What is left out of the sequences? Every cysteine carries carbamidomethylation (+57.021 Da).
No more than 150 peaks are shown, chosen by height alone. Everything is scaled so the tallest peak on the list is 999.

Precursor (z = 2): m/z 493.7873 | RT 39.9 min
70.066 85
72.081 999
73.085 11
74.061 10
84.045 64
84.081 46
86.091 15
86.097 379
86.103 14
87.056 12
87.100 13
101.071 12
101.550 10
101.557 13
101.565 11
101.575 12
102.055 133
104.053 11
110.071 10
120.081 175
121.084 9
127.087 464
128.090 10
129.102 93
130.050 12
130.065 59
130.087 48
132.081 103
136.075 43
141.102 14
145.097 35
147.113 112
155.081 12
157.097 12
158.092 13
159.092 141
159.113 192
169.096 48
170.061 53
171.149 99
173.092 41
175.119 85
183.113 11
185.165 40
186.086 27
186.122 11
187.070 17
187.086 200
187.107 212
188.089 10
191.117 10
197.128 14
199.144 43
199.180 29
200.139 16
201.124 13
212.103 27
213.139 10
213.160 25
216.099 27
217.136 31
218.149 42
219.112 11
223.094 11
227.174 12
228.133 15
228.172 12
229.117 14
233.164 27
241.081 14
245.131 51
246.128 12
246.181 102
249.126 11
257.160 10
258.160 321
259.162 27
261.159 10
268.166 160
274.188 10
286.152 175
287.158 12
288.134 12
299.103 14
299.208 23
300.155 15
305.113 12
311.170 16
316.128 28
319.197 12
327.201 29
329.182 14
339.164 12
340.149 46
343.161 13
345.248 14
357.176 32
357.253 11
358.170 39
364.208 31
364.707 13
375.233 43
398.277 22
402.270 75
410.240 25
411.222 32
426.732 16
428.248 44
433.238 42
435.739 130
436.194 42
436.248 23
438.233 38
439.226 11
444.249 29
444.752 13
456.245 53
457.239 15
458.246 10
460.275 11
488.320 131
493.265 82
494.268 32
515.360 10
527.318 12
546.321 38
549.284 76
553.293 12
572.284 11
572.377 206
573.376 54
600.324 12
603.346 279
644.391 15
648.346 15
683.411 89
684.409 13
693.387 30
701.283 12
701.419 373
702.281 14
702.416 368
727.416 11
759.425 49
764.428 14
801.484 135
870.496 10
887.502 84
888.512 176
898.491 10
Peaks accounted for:
- 147.113: y1 +K
- 246.181: y2 +V
- 345.248: y3 +V
- 402.270: y4 +G
- 515.360: y5 +L
- 572.377: y6 +G
- 701.419: y7 +E
- 887.502: y8 +W
- 444.249: y8^2
- 286.152: b2 +VW
- 129.102: y1-H2O
- 130.087: y1-NH3
- 228.172: y2-H2O
- 683.411: y7-H2O
- 435.739: y8-NH3^2
- 258.160: a2
- 157.097: GV internal
- 171.149: VV-CO internal
- 187.070: EG internal
- 199.144: VV internal
- 228.133: GLG internal
- 288.134: WE-CO internal
- 300.155: EGL internal
- 316.128: WE internal
- 327.201: GLGV internal
- 357.176: EGLG internal
- 72.081: immonium V
- 84.045: immonium E-H2O
- 84.081: immonium K-NH3
- 86.097: immonium L/I
- 102.055: immonium E
- 159.092: immonium W
- 73.085: immonium V isotope
- 87.100: immonium L/I isotope
- 259.162: a2 isotope
- 287.158: b2 isotope
- 444.752: y8^2 isotope
- 573.376: y6 isotope
- 684.409: y7-H2O isotope
Leading candidate: VWEGLGVVK (prob. 0.99)
PTMs: none; Molecular formula: C47H75N11O12; Monoisotopic mass: 985.5597 Da; Backbone bonds with an ion: 8 of 8; Neutral mass: 985.560 Da

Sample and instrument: This one is from Psylliodes chrysocephalus. Experimental condition: material: whole body, adult females (pool of 4). Enzyme: trypsin. Instrument: Q Exactive; fragmentation: HCD.